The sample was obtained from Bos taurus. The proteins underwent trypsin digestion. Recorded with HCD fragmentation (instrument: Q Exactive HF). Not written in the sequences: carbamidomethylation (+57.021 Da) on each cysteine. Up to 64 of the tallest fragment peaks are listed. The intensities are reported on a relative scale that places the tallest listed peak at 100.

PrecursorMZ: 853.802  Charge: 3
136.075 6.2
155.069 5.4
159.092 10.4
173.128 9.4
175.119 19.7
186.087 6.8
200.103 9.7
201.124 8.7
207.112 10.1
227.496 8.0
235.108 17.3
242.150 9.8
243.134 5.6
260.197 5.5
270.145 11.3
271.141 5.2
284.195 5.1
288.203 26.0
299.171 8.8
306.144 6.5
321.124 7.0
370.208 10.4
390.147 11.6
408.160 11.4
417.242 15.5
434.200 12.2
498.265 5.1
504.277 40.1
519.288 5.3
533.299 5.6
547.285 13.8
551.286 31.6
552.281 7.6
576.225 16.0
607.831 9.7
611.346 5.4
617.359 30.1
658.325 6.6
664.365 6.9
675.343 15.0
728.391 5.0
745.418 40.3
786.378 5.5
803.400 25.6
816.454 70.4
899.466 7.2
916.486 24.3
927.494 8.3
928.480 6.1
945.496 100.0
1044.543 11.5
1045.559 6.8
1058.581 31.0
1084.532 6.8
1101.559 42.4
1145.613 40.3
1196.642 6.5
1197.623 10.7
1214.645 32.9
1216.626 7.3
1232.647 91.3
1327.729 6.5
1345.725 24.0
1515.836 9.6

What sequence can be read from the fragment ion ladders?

Precursor neutral mass is 2558.384 Da (m/z 853.802, charge state 3+).

The y ions, taken from the C-terminus, build up from water plus a proton (19.018):
y1 175.119: +156.101 = R
y2 288.203: +113.084 = L/I
y3 417.242: +129.039 = E
y4 504.277: +87.035 = S
y5 617.359: +113.082 = L/I
y6 745.418: +128.059 = Q
y7 816.454: +71.036 = A
y8 945.496: +129.042 = E
y9 1058.581: +113.085 = L/I
y10 1145.613: +87.032 = S
y11 1232.647: +87.034 = S
y12 1345.725: +113.078 = L/I
y14 1515.836: +170.111 = a gap that may be A + V, or G + L/I (this step gives no order)
Last y ion to MH+: 1043.56 = a gap, left open

b series, N-terminal residue first, counted from a proton (1.007):
b2 235.108: +234.101 = a gap that may be A + Y, or F + S, or H + P (this step gives no order)
b3 306.144: +71.036 = A
b4 434.200: +128.056 = Q
b5 547.285: +113.085 = L/I
b6 675.343: +128.058 = Q
b7 803.400: +128.057 = Q
b8 916.486: +113.086 = L/I
b9 1044.543: +128.057 = Q
b10 1101.559: +57.016 = G
b11 1214.645: +113.086 = L/I
b12 1327.729: +113.084 = L/I

That gives <234.101>AQLQQLQGLLSSLEAQLSELR; these steps do not settle the rest. Any L could be I.

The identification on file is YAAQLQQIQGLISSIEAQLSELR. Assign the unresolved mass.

234.101 = YA (calculated 234.100)
Calculated mass 2558.370 Da; observed 2558.384 Da.

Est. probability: 0.99
Explained peaks:
175.119	y1
288.203	y2
417.242	y3
504.277	y4
617.359	y5
745.418	y6
816.454	y7
945.496	y8
1058.581	y9
1145.613	y10
1232.647	y11
1345.725	y12
1515.836	y14
235.108	b2
306.144	b3
434.200	b4
547.285	b5
675.343	b6
803.400	b7
916.486	b8
1044.543	b9
1101.559	b10
1214.645	b11
1327.729	b12
728.391	y6-NH3
927.494	y8-H2O
664.365	y12-H2O++
786.378	b7-NH3
899.466	b8-NH3
1084.532	b10-NH3
1196.642	b11-H2O
1197.623	b11-NH3
207.112	a2
519.288	a5
173.128	internal IS-CO
186.087	internal QG
200.103	internal AQ
201.124	internal IS
242.150	internal QL
243.134	internal IE
271.141	internal AAQ
284.195	internal GLI
299.171	internal IQG
370.208	internal QLQ
498.265	internal QLQQ
136.075	imm. Y